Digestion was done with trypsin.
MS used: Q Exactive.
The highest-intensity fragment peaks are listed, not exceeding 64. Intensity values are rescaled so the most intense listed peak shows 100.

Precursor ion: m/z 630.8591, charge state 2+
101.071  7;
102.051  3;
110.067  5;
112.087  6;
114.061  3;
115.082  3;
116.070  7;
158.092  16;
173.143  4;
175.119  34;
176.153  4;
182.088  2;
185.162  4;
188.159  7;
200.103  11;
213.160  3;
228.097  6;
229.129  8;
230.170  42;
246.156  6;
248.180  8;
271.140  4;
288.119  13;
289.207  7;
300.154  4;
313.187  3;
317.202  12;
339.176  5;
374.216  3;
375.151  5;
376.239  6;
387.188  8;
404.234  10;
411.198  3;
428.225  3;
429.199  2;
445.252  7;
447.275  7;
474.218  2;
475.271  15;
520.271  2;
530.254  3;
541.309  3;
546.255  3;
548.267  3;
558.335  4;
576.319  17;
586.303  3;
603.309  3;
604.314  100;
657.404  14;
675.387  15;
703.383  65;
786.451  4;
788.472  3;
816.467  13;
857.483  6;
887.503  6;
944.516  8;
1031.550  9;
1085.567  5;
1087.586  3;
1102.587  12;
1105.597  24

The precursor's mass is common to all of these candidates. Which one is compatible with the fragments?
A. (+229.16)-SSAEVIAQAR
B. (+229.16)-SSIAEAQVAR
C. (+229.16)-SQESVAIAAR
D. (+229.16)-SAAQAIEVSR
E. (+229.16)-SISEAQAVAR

A, i.e. (+229.16)-SSAEVIAQAR. A count of matched b and y ions gives 16 for A, 6 for B, 5 for C, 3 for D and 4 for E.

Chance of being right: 99%
What each peak is:
175.119,y1
246.156,y2
374.216,y3
445.252,y4
558.335,y5
657.404,y6
786.451,y7
857.483,y8
944.516,y9
317.202,b1
404.234,b2
475.271,b3
604.314,b4
703.383,b5
816.467,b6
887.503,b7
158.092,y1-NH3
229.129,y2-NH3
428.225,y4-NH3
541.309,y5-NH3
586.303,b4-H2O
289.207,a1
376.239,a2
447.275,a3
576.319,a4
675.387,a5
788.472,a6
200.103,internal-AQ
213.160,internal-VI
271.140,internal-AQA
288.119,internal-SAE
300.154,internal-AEV
313.187,internal-IAQ
387.188,internal-SAEV
101.071,Q immonium
112.087,R-NH3 immonium
230.170,tag ion